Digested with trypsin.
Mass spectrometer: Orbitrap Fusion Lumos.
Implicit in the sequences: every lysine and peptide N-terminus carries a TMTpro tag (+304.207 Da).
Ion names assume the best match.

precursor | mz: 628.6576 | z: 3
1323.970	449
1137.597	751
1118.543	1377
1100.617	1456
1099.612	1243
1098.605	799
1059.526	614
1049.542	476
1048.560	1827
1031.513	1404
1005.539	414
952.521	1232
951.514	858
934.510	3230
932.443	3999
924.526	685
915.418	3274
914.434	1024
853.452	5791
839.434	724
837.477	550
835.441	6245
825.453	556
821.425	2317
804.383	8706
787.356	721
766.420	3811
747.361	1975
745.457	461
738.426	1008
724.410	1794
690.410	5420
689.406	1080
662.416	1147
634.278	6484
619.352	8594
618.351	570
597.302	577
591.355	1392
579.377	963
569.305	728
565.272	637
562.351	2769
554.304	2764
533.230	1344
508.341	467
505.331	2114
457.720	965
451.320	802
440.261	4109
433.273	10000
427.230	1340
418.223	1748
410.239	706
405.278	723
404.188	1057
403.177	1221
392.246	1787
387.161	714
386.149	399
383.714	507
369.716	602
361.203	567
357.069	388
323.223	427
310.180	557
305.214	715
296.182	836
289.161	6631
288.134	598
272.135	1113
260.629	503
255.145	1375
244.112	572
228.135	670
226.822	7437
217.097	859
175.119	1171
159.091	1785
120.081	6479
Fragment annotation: 175.12 (y1 +R) | 289.16 (y2 +N) | 404.19 (y3 +D) | 533.23 (y4 +E) | 634.28 (y5 +T) | 747.36 (y6 +I) | 804.38 (y7 +G) | 932.44 (y8 +Q) | 1031.51 (y9 +V) | 1118.54 (y10 +S) | 433.27 (b1 +Q) | 619.35 (b2 +W) | 766.42 (b3 +F) | 853.45 (b4 +S) | 952.52 (b5 +V) | 1137.60 (b7 +QG) | 272.14 (y2-NH3) | 387.16 (y3-NH3) | 787.36 (y7-NH3) | 914.43 (y8-H2O) | 915.42 (y8-NH3) | 457.72 (y8-H2O 2+) | 835.44 (b4-H2O) | 934.51 (b5-H2O) | 405.28 (a1) | 591.36 (a2) | 738.43 (a3) | 825.45 (a4) | 924.53 (a5) | 228.14 (internal-VQ) | 120.08 (F immonium) | 159.09 (W immonium) | 305.21 (whole tag)
Best match: QWFSVQGITEDNR (confidence 99%)
Mods: only the fixed ones
Chemical formula: C77[13C]7H127N21[15N]2O26
Theoretical neutral mass: 1882.9498 Da
Mass error: +0.6 ppm
Explained intensity: 61%
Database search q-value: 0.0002